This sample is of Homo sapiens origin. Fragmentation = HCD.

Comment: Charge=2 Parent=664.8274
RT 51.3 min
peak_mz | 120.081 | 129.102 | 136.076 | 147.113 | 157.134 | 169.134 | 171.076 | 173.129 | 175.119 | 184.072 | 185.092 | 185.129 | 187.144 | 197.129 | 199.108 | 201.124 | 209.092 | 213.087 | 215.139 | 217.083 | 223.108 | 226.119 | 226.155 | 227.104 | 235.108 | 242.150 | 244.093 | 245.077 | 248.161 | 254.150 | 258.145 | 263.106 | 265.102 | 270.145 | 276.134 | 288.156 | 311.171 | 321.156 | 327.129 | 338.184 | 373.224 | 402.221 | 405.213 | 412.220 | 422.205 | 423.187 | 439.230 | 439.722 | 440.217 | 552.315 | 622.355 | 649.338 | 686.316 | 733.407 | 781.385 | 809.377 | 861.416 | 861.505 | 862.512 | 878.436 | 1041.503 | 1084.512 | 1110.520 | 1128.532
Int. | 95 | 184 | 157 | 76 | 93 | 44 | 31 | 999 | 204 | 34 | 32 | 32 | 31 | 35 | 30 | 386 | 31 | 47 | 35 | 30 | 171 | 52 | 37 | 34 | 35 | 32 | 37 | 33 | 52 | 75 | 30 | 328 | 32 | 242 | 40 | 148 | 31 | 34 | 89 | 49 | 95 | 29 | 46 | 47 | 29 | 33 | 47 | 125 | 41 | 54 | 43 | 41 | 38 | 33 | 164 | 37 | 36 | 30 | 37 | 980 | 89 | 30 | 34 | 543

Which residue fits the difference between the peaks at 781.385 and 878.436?
Observed 97.051, residue mass 97.053, matched to proline (P).

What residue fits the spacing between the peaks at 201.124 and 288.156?
gap=87.032; residue=serine (S); residue mass=87.032

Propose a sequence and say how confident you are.
TVSYPDNLTYR (99%)

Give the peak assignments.
ion	m/z
y1	175.119
y2	338.184
y3	439.230
y4	552.315
y6	781.385
y7	878.436
y7++	439.722
y8	1041.503
y9	1128.532
b2	201.124
b3	288.156
y2-NH3	321.156
y3-NH3	422.205
y5-NH3	649.338
y7-NH3	861.416
y9-H2O	1110.520
b3-H2O	270.145
a2	173.129
PD-CO internal	185.092
LT-CO internal	187.144
LT-H2O internal	197.129
PD internal	213.087
LT internal	215.139
PDN internal	327.129
PDNL internal	440.217
imm. Y	136.076

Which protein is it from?
Diacylglycerol O-acyltransferase 1 (DGAT1, O75907), residues 240 to 250.

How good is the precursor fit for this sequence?
We calculate m/z 664.8277, so the error is -0.4 ppm.

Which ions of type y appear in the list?
y1, y2, y3, y4, y6, y7, y8 and y9.

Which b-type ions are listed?
b2 and b3.